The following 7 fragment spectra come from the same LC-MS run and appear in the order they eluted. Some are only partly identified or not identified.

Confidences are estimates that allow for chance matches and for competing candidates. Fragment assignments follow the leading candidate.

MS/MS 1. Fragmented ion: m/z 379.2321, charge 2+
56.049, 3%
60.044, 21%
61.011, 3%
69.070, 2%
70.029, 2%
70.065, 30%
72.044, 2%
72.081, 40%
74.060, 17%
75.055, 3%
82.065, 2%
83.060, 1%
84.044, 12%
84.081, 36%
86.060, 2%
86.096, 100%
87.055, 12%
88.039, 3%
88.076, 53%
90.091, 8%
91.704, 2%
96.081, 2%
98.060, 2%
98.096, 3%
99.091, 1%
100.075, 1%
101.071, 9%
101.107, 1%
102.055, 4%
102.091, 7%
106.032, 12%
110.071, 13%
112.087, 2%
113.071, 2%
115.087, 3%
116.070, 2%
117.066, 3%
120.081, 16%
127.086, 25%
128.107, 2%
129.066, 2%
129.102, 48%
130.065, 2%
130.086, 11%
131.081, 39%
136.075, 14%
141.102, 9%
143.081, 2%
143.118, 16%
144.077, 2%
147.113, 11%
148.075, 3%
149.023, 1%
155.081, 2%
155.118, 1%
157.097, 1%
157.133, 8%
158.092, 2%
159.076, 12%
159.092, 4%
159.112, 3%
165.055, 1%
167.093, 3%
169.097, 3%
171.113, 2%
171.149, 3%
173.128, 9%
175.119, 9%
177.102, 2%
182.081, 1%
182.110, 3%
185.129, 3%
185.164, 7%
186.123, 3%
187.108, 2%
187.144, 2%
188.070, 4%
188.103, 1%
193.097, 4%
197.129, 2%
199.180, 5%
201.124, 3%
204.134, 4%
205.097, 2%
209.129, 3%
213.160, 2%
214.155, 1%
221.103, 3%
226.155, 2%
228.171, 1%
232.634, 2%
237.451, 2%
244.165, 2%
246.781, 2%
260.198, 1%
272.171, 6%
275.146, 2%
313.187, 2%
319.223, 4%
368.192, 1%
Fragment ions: immonium V at 72.081; immonium K-NH3 at 84.081; immonium L/I at 86.096; immonium K at 101.107; a1 at 129.102; y1-NH3 at 130.086; y1 at 147.113; b1 at 157.097; a2 at 186.123; y2-NH3 at 187.108; y2 at 204.134
Best hit: [+57.0215]-VGLGLGGK
Confidence: 30%
Alternative assignments: none

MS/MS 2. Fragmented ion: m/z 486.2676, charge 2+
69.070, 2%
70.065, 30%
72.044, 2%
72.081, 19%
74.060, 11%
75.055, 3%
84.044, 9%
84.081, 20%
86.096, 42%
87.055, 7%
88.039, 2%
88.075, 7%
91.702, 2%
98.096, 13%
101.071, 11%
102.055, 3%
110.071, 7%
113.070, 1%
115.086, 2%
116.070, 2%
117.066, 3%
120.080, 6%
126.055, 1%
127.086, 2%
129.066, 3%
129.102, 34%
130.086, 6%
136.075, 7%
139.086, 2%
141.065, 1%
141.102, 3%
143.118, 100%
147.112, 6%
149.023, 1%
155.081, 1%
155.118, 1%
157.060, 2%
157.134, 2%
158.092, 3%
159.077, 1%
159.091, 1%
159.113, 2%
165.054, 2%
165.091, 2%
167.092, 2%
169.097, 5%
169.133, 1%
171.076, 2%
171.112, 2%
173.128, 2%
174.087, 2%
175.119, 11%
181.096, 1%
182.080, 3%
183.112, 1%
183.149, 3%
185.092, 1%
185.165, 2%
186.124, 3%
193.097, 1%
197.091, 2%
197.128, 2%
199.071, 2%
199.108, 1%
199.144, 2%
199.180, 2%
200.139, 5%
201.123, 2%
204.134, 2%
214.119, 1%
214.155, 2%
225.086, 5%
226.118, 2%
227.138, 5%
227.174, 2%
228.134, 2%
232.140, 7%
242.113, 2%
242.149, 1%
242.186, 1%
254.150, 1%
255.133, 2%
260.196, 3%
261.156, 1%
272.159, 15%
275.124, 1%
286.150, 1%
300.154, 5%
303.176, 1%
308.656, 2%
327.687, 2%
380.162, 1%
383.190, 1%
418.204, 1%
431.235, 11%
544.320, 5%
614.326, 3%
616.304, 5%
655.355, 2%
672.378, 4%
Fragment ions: immonium E-H2O at 84.044; immonium L/I at 86.096; immonium Q at 101.071; immonium E at 102.055; a1 at 143.118; y1-NH3 at 158.092; b1 at 171.112; y1 at 175.119; internal LGA at 242.149; a2 at 272.159; y2-NH3 at 286.150; b2 at 300.154; y2 at 303.176; y4 at 431.235; y5 at 544.320; y6-NH3 at 655.355; y6 at 672.378
Best hit: [+57.0215]-LEQLGAQR
Confidence: 75%
Alternative assignments: none

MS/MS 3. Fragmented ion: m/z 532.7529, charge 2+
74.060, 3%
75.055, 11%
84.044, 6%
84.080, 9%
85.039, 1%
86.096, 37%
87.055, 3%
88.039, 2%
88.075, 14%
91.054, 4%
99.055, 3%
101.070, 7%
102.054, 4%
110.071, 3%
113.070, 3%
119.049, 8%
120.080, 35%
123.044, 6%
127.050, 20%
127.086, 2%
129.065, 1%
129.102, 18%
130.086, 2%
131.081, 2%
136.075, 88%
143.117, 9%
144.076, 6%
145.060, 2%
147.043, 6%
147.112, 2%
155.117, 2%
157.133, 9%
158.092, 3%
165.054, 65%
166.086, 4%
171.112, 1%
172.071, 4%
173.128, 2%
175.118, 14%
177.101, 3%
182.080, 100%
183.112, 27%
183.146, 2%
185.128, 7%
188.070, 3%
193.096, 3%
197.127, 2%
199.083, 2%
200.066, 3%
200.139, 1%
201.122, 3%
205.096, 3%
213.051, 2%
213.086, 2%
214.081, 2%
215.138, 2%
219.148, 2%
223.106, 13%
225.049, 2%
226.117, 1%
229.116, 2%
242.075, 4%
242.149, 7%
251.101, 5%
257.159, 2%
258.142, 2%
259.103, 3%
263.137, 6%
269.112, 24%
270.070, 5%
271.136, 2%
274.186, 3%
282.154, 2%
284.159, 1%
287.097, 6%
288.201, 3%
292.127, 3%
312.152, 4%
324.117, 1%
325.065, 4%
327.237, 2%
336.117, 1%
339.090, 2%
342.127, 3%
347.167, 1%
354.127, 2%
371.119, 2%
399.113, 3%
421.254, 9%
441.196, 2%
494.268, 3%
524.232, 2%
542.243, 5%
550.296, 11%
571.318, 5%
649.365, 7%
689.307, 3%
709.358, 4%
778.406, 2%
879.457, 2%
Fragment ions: immonium E-H2O at 84.044; immonium N at 87.055; immonium D at 88.039; immonium E at 102.054; immonium F at 120.080; a1 at 144.076; y1-NH3 at 158.092; b1 at 172.071; y1 at 175.118; y2-NH3 at 257.159; a2 at 259.103; b2-NH3 at 270.070; y2 at 274.186; b2 at 287.097; b3-NH3 at 399.113; y3 at 421.254; y4 at 550.296; y5 at 649.365; y6 at 778.406
Best hit: [+57.0215]-NDEVEFVR
Confidence: 70%
Alternative assignments: none

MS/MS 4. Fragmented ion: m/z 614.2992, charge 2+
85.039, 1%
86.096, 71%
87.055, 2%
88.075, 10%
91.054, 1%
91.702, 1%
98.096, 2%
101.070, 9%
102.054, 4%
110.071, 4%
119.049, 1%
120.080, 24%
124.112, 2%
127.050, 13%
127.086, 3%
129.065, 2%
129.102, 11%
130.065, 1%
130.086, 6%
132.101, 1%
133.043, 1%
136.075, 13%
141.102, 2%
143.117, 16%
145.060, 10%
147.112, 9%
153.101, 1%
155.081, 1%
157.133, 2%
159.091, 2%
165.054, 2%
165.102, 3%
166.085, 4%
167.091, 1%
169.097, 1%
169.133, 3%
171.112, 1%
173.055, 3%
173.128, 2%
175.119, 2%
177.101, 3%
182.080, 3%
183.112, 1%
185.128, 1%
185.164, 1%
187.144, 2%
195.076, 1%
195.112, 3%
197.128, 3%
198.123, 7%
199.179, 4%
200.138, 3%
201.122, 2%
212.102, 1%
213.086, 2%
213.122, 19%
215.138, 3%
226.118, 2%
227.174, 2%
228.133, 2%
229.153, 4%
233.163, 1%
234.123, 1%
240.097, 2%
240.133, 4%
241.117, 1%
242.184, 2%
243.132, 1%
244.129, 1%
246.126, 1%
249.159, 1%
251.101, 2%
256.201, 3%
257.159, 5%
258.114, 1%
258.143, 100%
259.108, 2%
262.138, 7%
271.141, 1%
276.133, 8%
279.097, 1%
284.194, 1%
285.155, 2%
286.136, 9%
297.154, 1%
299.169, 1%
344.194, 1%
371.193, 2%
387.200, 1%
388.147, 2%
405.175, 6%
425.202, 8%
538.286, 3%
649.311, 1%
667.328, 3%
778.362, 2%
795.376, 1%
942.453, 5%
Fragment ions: immonium L/I at 86.096; immonium Q at 101.070; immonium E at 102.054; immonium F at 120.080; y1-H2O at 129.102; y1-NH3 at 130.086; immonium Y at 136.075; a1 at 145.060; y1 at 147.112; b1 at 173.055; internal EI-CO at 215.138; internal EI at 243.132; y2-H2O at 244.129; internal YD-CO at 251.101; a2 at 258.143; y2 at 262.138; internal FQ at 276.133; internal YD at 279.097; b2 at 286.136; internal QEI at 371.193; internal FQE at 405.175; y3 at 425.202; y4 at 538.286; y5-H2O at 649.311; y5 at 667.328; y6-NH3 at 778.362; y6 at 795.376; y7 at 942.453
Best hit: [+57.0215]-DIFQEIYDK
Confidence: 70%
Alternative assignments: none

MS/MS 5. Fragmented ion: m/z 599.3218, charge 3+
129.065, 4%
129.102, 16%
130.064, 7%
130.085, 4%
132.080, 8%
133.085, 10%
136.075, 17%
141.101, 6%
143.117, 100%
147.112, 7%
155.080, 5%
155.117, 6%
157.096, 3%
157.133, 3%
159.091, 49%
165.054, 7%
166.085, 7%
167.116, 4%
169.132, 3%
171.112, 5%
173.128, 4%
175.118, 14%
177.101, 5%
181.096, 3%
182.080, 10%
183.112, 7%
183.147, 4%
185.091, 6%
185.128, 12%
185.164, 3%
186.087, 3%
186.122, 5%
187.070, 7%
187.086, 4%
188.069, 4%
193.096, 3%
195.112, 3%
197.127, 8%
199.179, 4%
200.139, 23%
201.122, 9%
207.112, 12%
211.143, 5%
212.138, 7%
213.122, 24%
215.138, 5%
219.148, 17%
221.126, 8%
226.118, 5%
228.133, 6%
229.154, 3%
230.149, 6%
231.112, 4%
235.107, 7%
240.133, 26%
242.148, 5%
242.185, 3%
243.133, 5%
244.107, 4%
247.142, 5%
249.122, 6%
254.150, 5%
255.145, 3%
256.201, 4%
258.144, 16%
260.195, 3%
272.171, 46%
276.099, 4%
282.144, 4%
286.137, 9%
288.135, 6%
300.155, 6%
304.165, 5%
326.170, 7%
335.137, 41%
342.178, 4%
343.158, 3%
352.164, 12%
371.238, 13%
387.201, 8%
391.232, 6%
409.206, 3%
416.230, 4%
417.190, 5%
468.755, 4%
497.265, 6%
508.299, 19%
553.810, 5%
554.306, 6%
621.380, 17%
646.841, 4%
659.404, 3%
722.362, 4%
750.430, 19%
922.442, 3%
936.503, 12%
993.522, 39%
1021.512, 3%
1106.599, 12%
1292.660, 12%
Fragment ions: internal VG-CO at 129.102; a1 at 143.117; internal VG at 157.096; immonium W at 159.091; internal VP-CO at 169.132; b1 at 171.112; y1 at 175.118; y3++ at 186.122; internal GE at 187.070; internal VP at 197.127; internal SF-CO at 207.112; internal EL-CO at 215.138; internal FV-CO at 219.148; a2 at 230.149; internal SF at 235.107; b2-H2O at 240.133; internal EL at 243.133; internal GW at 244.107; internal FV at 247.142; y2-NH3 at 255.145; b2 at 258.144; y2 at 272.171; internal GEL-H2O at 282.144; internal VGE at 286.137; internal GEL at 300.155; internal FVG at 304.165; y3 at 371.238; b3-H2O at 387.201; y7++ at 468.755; y8++ at 497.265; y4 at 508.299; y9++ at 553.810; y9++ isotope at 554.306; y5 at 621.380; y11++ at 646.841; y6 at 750.430; y7 at 936.503; y8 at 993.522; y9 at 1106.599; y11 at 1292.660
Best hit: [+57.0215]-LSFVGELGWELHVPR
Confidence: 85%
Alternative assignments: none
Chemical formula: C84H126N22O22
Calculated monoisotopic mass: 1794.9417 Da
Mass error: +1.0 ppm

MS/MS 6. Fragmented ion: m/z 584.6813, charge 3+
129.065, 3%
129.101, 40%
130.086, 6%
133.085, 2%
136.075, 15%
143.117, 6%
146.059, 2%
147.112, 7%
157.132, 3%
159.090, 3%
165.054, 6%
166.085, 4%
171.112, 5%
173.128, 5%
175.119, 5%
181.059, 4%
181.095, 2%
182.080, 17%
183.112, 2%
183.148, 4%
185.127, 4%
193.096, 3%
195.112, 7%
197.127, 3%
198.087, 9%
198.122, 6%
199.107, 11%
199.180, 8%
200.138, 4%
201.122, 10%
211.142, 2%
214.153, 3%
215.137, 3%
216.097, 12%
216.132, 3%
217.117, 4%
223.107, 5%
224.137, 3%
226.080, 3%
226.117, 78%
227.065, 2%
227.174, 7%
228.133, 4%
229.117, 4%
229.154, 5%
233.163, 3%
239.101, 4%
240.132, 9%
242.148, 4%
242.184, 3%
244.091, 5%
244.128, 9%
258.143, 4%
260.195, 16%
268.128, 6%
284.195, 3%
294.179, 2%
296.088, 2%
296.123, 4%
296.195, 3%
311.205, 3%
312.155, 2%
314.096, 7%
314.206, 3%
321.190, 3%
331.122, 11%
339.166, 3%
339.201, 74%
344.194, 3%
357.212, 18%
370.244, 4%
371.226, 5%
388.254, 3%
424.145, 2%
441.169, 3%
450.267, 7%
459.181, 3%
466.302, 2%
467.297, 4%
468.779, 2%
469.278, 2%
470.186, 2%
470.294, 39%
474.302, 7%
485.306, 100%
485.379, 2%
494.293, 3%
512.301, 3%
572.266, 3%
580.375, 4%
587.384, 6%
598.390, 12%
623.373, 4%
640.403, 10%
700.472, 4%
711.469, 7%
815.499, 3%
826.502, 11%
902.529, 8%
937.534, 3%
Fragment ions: internal GA at 129.065; a1 at 129.101; y1-NH3 at 130.086; internal IG-CO at 143.117; y1 at 147.112; internal IG at 171.112; internal SI-CO at 173.128; internal SI-H2O at 183.112; internal IP-CO at 183.148; internal SQ-H2O at 198.087; internal IL-CO at 199.180; internal SI at 201.122; internal IP at 211.142; internal QL-CO at 214.153; internal SQ at 216.097; a2 at 216.132; b2-H2O at 226.117; internal IL at 227.174; internal DL at 229.117; internal QL at 242.148; y2-H2O at 242.184; internal QD at 244.091; b2 at 244.128; y2 at 260.195; internal LIG at 284.195; internal SIL-H2O at 296.195; internal SIL at 314.206; internal SQD at 331.122; b3-H2O at 339.201; b3 at 357.212; y3-H2O at 370.244; y3-NH3 at 371.226; y3 at 388.254; y4-H2O at 467.297; y8-H2O++ at 468.779; y8-H2O++ isotope at 469.278; b4 at 470.294; y4 at 485.306; y5 at 598.390; b6 at 640.403; y6 at 711.469; y7 at 826.502; y8-NH3 at 937.534
Best hit: [+57.0215]-VSILIGASQDLIPQLK
Confidence: 75%
Alternative assignments: none

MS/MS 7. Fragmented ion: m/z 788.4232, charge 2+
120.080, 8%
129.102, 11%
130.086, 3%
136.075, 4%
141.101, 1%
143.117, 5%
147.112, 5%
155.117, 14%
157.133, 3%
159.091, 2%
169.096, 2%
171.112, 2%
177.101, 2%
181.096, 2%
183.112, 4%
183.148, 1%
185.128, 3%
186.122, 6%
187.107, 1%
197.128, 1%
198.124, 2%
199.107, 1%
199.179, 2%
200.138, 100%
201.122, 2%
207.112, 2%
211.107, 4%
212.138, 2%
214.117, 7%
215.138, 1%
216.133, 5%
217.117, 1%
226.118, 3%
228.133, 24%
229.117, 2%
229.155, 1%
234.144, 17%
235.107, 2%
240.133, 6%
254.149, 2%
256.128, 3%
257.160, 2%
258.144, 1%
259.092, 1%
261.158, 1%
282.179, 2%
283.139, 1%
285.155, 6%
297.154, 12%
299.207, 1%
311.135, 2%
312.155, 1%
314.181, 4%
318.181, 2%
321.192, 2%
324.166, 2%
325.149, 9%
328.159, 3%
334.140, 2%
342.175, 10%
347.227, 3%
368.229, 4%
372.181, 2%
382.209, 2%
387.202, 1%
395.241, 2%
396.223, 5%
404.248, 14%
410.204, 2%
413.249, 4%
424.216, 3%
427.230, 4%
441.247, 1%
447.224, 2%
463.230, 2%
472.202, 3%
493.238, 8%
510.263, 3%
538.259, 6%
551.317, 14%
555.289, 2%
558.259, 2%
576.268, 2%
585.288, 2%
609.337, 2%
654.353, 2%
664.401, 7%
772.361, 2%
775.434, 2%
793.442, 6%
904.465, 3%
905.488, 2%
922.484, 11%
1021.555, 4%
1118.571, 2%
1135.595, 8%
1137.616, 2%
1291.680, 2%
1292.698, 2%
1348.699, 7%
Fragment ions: immonium F at 120.080; y1-H2O at 129.102; y1-NH3 at 130.086; internal LG-CO at 143.117; y1 at 147.112; internal LG at 171.112; internal IS-H2O at 183.112; internal VN-CO at 186.122; a2 at 200.138; internal IS at 201.122; internal VE-H2O at 211.107; internal VN at 214.117; y2-H2O at 216.133; y2-NH3 at 217.117; b2 at 228.133; internal VE at 229.117; y2 at 234.144; internal GIS-H2O at 240.133; a3 at 257.160; internal GIS at 258.144; internal EE at 259.092; internal LF at 261.158; b3 at 285.155; a4 at 314.181; internal LFG at 318.181; b4-H2O at 324.166; internal GGVN at 328.159; b4 at 342.175; y3 at 347.227; internal EEL at 372.181; y4 at 404.248; a5 at 413.249; b5 at 441.247; internal ELFG at 447.224; internal NVEE at 472.202; b6-NH3 at 538.259; y5 at 551.317; b6 at 555.289; b7 at 654.353; y6 at 664.401; y7-H2O at 775.434; y7 at 793.442; y8-H2O at 904.465; y8 at 922.484; y9 at 1021.555; y10-NH3 at 1118.571; y10 at 1135.595; y12 at 1291.680; y12 isotope at 1292.698; y13 at 1348.699
Best hit: [+57.0215]-GLGGVNVEELFGISK
Confidence: 60%
Alternative assignments: none

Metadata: Enzyme used for proteolysis: trypsin. Fragmented using HCD.